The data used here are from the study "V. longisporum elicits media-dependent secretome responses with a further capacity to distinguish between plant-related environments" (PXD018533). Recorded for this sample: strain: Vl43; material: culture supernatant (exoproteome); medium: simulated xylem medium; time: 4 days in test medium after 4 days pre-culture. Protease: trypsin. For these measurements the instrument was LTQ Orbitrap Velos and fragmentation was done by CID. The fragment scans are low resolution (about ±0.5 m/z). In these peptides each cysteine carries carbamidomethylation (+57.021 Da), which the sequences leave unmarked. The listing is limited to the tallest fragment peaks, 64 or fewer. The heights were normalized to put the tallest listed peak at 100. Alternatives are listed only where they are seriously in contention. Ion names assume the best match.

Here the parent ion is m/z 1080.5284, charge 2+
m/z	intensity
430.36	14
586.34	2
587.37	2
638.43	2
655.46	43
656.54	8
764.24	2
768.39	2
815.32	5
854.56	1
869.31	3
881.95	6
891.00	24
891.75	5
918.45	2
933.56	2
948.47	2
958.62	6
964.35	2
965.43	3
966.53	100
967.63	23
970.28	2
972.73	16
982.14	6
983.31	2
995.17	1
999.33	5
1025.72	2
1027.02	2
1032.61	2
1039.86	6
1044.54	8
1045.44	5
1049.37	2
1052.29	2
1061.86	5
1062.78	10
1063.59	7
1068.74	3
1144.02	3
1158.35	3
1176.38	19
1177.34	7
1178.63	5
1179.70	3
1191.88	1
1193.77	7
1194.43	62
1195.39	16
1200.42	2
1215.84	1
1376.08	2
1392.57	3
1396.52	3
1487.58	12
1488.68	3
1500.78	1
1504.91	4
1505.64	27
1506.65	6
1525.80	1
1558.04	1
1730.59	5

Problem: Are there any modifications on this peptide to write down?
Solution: None.

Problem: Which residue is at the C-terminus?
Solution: K, lysine.

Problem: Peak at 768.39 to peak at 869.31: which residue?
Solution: The gap is 100.92, which matches threonine (T), residue mass 101.05.

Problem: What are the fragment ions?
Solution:
430.36,y4
768.39,y7
869.31,y8
966.53,y9
1178.63,y11
1396.52,y13
891.00,y17(2+)
972.73,y18(2+)
764.24,b7
982.14,b9
1194.43,b11
1392.57,b13
1505.64,b14
1730.59,b16
881.95,y17-H2O(2+)
1176.38,b11-H2O
1487.58,b14-H2O
655.46,y6 or y12(2+)
967.63,y9+i
983.31,b9+i
1177.34,b11-H2O+i
1179.70,y11+i
1195.39,b11+i
1488.68,b14-H2O+i
1506.65,b14+i

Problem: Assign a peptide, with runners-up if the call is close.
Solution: TDYPGTESMVIPTIPQPGEK (99%)

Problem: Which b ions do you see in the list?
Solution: b7, b9, b11, b13, b14 and b16.